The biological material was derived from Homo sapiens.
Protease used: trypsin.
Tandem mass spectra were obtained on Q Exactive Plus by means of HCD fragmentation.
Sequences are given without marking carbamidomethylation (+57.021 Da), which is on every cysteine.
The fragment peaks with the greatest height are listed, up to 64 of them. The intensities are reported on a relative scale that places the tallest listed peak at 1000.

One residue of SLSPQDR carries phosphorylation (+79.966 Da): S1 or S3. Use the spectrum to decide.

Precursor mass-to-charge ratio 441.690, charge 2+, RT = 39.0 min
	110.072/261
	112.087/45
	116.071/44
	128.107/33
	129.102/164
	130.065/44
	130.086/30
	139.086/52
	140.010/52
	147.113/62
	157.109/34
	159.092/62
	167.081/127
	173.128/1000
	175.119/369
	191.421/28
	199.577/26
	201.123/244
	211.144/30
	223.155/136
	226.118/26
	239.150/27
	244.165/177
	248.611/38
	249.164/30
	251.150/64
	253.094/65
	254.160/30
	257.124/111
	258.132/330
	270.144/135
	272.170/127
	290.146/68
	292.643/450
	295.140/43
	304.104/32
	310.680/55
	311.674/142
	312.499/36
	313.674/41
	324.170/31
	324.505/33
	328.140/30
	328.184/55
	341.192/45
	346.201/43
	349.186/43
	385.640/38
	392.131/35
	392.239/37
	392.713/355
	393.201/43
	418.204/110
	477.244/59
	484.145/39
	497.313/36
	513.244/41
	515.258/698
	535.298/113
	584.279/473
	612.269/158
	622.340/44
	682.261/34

The assignment to S3 agrees with b2 at 201.123 and y5 at 682.261, while the assignment to S1 does not. The modification is located at S3, i.e. SLS[Phospho]PQDR.

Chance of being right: 0.99
Assignments: 175.119 is y1; 290.146 is y2; 418.204 is y3; 515.258 is y4; 258.132 is y4++; 682.261 is y5; 201.123 is b2; 157.109 is y1-H2O; 584.279 is y5-H3PO4; 292.643 is y5-H3PO4++; 349.186 is y6-H3PO4++; 270.144 is b3-H3PO4; 173.128 is a2; 226.118 is int PQ; 112.087 is imm(R-NH3)